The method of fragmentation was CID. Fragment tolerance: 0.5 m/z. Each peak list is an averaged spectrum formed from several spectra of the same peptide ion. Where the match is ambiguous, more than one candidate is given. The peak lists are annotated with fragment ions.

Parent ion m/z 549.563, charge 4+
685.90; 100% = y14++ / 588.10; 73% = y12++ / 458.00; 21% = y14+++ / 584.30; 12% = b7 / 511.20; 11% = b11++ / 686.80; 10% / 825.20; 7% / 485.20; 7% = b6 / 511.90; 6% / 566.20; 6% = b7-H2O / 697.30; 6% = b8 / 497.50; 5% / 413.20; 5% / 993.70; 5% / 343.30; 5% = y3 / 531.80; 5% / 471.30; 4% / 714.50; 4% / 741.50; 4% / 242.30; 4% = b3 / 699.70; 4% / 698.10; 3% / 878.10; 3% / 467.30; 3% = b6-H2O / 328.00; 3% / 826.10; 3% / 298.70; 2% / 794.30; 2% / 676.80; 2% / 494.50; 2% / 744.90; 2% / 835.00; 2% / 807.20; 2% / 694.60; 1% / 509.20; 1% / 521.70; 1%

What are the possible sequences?
IGAGSVVLQPVPPHTTAAGVPAR
Chance of being right: 0.99

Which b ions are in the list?
b3, b6, b7, b8 and b11.

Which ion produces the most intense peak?
The identity of the m/z 685.90 peak is y14++: the last 14 residues (PVPPHTTAAGVPAR), charge 2+.